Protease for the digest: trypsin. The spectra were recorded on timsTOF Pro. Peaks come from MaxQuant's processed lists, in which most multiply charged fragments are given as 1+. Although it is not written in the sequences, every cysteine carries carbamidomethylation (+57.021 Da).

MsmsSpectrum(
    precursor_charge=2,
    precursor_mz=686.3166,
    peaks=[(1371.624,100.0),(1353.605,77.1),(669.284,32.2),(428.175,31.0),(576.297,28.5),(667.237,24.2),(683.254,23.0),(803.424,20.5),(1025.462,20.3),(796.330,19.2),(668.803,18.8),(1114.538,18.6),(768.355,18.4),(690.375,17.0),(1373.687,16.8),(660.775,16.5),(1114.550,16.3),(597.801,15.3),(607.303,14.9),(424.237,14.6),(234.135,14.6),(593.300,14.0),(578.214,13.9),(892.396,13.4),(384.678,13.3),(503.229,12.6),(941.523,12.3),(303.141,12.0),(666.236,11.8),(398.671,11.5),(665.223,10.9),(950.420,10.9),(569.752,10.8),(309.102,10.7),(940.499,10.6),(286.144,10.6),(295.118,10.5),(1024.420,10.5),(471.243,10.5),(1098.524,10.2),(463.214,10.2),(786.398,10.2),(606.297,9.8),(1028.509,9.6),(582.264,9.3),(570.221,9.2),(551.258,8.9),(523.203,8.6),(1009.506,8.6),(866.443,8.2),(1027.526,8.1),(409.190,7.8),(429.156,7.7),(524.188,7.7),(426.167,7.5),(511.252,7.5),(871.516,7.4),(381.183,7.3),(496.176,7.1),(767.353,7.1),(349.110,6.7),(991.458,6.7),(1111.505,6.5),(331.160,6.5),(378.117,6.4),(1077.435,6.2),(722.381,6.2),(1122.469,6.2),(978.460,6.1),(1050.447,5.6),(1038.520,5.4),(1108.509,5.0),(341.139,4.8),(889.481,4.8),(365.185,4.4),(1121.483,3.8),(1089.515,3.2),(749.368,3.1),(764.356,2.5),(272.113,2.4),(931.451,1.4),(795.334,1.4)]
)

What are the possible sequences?
CPSSHNILDNSK - 0.99

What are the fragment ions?
y_3-NH3 = 331.160 | b_7^2 = 398.671 | y_4 = 463.214 | b_10^2 = 569.752 | y_5 = 576.297 | y_11-NH3^2 = 597.801 | y_11^2 = 606.297 | b_6-NH3 = 666.236 | b_6 = 683.254 | y_7-NH3 = 786.398 | b_7 = 796.330 | y_7 = 803.424 | b_8-NH3 = 892.396 | y_8 = 940.499 | y_9-H2O = 1009.506 | y_9 = 1027.526 | y_10 = 1114.550 | b_10-NH3 = 1121.483 | p = 1371.624